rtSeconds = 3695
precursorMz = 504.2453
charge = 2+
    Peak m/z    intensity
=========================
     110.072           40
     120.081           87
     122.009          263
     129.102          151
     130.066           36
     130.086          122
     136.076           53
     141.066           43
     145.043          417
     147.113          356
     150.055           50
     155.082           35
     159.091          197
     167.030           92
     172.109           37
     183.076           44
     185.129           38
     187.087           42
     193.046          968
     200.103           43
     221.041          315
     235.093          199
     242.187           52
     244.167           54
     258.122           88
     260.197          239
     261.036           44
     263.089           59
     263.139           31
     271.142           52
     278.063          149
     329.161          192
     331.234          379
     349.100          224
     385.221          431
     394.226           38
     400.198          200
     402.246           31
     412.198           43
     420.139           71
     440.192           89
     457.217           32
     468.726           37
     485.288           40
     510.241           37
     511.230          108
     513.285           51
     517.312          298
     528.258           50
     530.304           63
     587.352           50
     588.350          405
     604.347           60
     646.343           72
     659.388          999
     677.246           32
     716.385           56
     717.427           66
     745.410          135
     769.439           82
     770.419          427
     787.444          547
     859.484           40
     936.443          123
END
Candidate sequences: {"AC(+45.99)QAAWALK": "near certain"}
Theoretical neutral mass: 1006.4728 Da; Mass error: +3.2 ppm; Backbone bonds with an ion: 8 of 8; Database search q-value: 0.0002; Source protein: Long-chain fatty acid transport protein 5 (Slc27a5, Q9ES38)
Fragment matches: y1-H2O at 129.102 | y1-NH3 at 130.086 | y1 at 147.113 | W immonium at 159.091 | internal-QA-CO at 172.109 | internal-AL at 185.129 | a2 at 193.046 | internal-QA at 200.103 | b2 at 221.041 | y2-H2O at 242.187 | internal-AW at 258.122 | y2 at 260.197 | internal-QAA at 271.142 | internal-C(+45.99)Q at 278.063 | internal-AAW at 329.161 | y3 at 331.234 | b3 at 349.100 | y7++ at 394.226 | internal-AAWA at 400.198 | b4 at 420.139 | internal-QAAW at 457.217 | y8++ at 468.726 | y4 at 517.312 | y5 at 588.350 | y6 at 659.388 | y7-NH3 at 770.419 | y7 at 787.444 | y8 at 936.443

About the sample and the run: Species: Rattus norvegicus. The sample: strain: BXH6 recombinant inbred; material: liver; genotype: Tuft1 nonsense mutant. Proteins were digested with trypsin. Spectra from Orbitrap Exploris 480, fragmentation method HCD.